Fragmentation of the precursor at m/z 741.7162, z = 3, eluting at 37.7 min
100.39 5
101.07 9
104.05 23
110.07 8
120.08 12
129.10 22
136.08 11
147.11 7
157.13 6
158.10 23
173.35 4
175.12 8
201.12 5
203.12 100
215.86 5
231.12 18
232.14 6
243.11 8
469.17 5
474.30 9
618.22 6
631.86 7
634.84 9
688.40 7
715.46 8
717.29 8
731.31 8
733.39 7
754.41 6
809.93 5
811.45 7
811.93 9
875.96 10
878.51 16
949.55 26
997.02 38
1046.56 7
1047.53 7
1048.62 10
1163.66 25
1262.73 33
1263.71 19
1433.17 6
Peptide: MVGGQEDMIVDVAYQLAQKK, probability 99%
Theoretical neutral mass: 2222.1075 Da
Precursor error: +8.6 ppm
Bonds covered: 14 of 19
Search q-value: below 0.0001
Protein: 4-hydroxy-2-oxovalerate aldolase (DEACI_1575, A0A8S0WFD0)
Protein positions: 317-336
Protein's organism: Acididesulfobacillus acetoxydans
Neutral mass: 2222.127 Da
Order taken from the database: G3-Q5, Q15-L16, A17-K19
Interpreted peaks:
147.11,y1+ +K
474.30,y4+ +AQK
715.46,y6+ +QL
878.51,y7+ +Y
949.55,y8+ +A
1048.62,y9+ +V
1163.66,y10+ +D
1262.73,y11+ +V
631.86,y11++
688.40,y12++ +I
811.45,y14++ +DM
875.96,y15++ +E
997.02,y18++ +GGQ
1046.56,y19++ +V
231.12,b2+ +MV
717.29,b7+
129.10,y1-H2O+
203.12,a2+
243.11,int. GGQ
101.07,imm. Q
104.05,imm. M
136.08,imm. Y

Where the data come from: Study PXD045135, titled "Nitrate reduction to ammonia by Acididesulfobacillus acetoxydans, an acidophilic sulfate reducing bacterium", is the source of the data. The sample was obtained from Acididesulfobacillus acetoxydans. Recorded for this sample: strain: DSM 29876; material: cells; medium: anoxic basal medium with glycerol and yeast extract; time: mid-exponential phase; treatment: nitrate as electron acceptor (20 mM nitrate). The proteins had been digested by trypsin. The mass spectrometer used was Orbitrap Exploris 480, with HCD as the fragmentation method.